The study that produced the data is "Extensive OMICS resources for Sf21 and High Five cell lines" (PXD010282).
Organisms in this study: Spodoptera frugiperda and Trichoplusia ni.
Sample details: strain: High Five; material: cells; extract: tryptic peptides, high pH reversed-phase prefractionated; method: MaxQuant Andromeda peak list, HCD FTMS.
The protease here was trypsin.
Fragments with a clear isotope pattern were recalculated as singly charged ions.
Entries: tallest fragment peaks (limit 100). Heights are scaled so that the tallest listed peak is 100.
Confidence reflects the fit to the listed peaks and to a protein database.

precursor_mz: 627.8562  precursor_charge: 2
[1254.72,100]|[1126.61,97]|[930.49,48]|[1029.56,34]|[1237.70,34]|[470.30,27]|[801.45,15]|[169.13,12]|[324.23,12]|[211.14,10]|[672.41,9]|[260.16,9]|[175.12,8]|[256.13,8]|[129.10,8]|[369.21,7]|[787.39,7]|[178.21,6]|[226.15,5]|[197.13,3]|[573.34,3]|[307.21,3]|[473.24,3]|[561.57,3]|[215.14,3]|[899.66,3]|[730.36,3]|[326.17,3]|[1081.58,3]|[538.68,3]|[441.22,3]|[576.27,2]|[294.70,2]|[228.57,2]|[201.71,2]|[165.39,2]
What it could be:
* KPVEEVAEVVR (99%)
Mods: none
Precursor error: -0.1 ppm
Share of listed intensity explained: 48%
Protein match: Ribosome-binding protein 1-like isoform X1 (LOC113504836, A0A7E5WSG9)
Measured neutral mass: 1253.698 Da
Order taken from the database: A7-V10
Ion assignments: int. PV-CO (169.13); y1 (175.12); int. PV (197.13); b2 (226.15); b3-H2O (307.21); int. PVE (326.17); y5 (573.34); y6 (672.41); y7 (801.45); y8 (930.49); y9 (1029.56); y10 (1126.61)